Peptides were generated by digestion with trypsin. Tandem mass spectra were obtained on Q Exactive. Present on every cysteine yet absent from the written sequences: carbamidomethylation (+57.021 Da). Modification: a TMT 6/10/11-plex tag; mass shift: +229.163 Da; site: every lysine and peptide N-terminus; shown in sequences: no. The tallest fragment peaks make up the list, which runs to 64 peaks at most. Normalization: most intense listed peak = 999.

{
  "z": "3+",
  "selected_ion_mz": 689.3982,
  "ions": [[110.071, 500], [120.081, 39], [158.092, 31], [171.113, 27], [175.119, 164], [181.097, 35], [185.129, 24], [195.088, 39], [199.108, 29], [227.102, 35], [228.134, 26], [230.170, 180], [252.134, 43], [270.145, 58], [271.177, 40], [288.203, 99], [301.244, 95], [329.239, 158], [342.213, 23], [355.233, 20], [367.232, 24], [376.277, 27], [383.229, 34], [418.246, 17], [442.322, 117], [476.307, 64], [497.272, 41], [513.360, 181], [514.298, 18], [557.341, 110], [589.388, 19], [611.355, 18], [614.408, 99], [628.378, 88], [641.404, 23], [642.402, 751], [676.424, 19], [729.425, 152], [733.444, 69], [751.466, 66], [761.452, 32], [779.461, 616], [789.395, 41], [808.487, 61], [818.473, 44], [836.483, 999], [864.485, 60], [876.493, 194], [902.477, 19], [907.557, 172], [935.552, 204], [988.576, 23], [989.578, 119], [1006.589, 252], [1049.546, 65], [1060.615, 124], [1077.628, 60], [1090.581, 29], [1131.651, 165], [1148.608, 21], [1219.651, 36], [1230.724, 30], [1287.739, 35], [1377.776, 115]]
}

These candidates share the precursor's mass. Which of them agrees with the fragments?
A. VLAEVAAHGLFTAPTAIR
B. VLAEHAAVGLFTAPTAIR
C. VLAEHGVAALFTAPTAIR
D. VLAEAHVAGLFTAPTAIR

Final answer: C, VLAEHGVAALFTAPTAIR. Compare the matched b and y ions: 12 for A, 14 for B, 20 for C and 12 for D.

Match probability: 0.90
Peaks accounted for: [(836.483, "b6"), (642.402, "b4"), (779.461, "b5"), (110.071, "imm. H"), (1006.589, "b8"), (935.552, "b7"), (876.493, "y8"), (513.360, "b3"), (230.170, "tag ion"), (907.557, "a7"), (1131.651, "y11"), (175.119, "y1"), (329.239, "b1"), (729.425, "y7"), (1060.615, "y10"), (989.578, "y9"), (442.322, "b2"), (557.341, "y5"), (614.408, "a4"), (288.203, "y2"), (301.244, "a1"), (628.378, "y6"), (751.466, "a5"), (808.487, "a6"), (1077.628, "b9"), (270.145, "int. TAP"), (818.473, "b6-H2O"), (252.134, "int. TAP-H2O"), (271.177, "y2-NH3"), (120.081, "imm. F"), (195.088, "int. HG"), (1287.739, "y13"), (181.097, "int. PT-H2O"), (383.229, "int. PTAI"), (761.452, "b5-H2O"), (158.092, "y1-NH3"), (1230.724, "y12"), (199.108, "int. PT"), (171.113, "int. VA"), (228.134, "int. GVA"), (185.129, "int. LA"), (988.576, "b8-H2O"), (342.213, "y3-NH3"), (355.233, "int. VAAL"), (611.355, "y6-NH3")]